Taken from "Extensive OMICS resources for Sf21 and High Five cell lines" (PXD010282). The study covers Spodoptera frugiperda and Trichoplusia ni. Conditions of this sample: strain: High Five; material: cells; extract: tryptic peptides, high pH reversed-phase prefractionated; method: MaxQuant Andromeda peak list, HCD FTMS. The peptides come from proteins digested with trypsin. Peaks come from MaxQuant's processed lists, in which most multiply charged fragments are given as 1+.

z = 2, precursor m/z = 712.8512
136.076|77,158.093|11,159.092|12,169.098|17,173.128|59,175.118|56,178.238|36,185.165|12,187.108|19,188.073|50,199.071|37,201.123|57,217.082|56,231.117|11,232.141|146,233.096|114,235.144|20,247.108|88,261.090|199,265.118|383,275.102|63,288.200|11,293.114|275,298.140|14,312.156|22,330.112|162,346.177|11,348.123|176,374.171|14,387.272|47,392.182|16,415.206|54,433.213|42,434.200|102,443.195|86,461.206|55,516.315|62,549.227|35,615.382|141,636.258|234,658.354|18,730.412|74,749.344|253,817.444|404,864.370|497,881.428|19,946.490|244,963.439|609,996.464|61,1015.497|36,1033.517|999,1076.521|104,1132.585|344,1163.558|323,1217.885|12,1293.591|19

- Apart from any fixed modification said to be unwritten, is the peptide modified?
  The answer is no.

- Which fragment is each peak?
  175.118 y1 +R | 288.200 y2 +L | 387.272 y3 +V | 516.315 y4 +E | 615.382 y5 +V | 730.412 y6 +D | 817.444 y7 +S | 946.490 y8 +E | 1033.517 y9 +S | 1132.585 y10 +V | 293.114 b2 +EY | 392.182 b3 +V | 158.093 y1-NH3 | 1015.497 y9-H2O | 275.102 b2-H2O | 374.171 b3-H2O | 461.206 b4-H2O | 265.118 a2 | 169.098 int VS-H2O | 187.108 int VS | 199.071 int SE-H2O | 217.082 int SE | 136.076 Y immonium

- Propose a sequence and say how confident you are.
  EYVSESDVEVLR (99%)

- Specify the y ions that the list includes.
  y1, y2, y3, y4, y5, y6, y7, y8, y9 and y10.

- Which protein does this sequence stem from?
  Trimethylguanosine synthase (LOC113497567, A0A7E5VXW6, Trichoplusia ni), residues 57 to 68.